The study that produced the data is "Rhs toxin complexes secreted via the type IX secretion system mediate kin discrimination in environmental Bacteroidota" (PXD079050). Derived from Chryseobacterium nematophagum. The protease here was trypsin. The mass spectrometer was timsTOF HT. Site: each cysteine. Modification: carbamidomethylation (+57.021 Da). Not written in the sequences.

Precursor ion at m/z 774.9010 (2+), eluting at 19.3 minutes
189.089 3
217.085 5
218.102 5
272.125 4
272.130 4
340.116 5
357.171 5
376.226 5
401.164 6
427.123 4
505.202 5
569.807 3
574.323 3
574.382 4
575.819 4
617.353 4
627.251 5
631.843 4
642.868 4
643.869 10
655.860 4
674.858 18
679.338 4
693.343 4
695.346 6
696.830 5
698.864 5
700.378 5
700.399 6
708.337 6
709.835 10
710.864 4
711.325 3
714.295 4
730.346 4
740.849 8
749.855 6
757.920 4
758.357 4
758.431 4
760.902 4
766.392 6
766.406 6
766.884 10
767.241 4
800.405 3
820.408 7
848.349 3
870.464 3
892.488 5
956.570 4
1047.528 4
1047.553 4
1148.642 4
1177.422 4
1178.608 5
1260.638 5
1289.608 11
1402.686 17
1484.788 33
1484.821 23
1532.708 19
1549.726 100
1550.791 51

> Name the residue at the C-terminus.
K (lysine).

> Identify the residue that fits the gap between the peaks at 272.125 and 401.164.
The step is 129.039; glutamate (E) has residue mass 129.043 and matches it.

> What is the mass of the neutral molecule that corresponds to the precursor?
1547.787 Da, which is the difference m/z − 1.00728 multiplied by 2.

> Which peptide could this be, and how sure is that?
AEAEQKKM[+15.9949]LEDLK [near certain, 99%]

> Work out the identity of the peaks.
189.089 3 ?
217.085 5 ?
218.102 5 ?
272.125 4 b3
272.130 4 ?
340.116 5 ?
357.171 5 ?
376.226 5 ?
401.164 6 b4
427.123 4 ?
505.202 5 ?
569.807 3 ?
574.323 3 ?
574.382 4 ?
575.819 4 ?
617.353 4 y5
627.251 5 ?
631.843 4 ?
642.868 4 y11-CH4SO++
643.869 10 ?
655.860 4 ?
674.858 18 y11++
679.338 4 ?
693.343 4 b12-NH3++
695.346 6 ?
696.830 5 ?
698.864 5 ?
700.378 5 ?
700.399 6 ?
708.337 6 ?
709.835 10 ?
710.864 4 ?
711.325 3 ?
714.295 4 ?
730.346 4 ?
740.849 8 ?
749.855 6 ?
757.920 4 ?
758.357 4 ?
758.431 4 ?
760.902 4 ?
766.392 6 precursor-NH3++
766.406 6 ?
766.884 10 ?
767.241 4 ?
800.405 3 ?
820.408 7 ?
848.349 3 ?
870.464 3 ?
892.488 5 y7
956.570 4 ?
1047.528 4 ?
1047.553 4 ?
1148.642 4 y9
1177.422 4 ?
1178.608 5 ?
1260.638 5 y10-NH3
1289.608 11 b11
1402.686 17 b12
1484.788 33 ?
1484.821 23 ?
1532.708 19 ?
1549.726 100 ?
1550.791 51 ?

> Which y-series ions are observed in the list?
y5, y7, y9 and y11.

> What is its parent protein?
peptidylprolyl isomerase (D1632_09790, A0A3M7LFE4), residues 217 to 229.

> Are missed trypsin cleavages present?
The peptide has 2, after K6 and K7.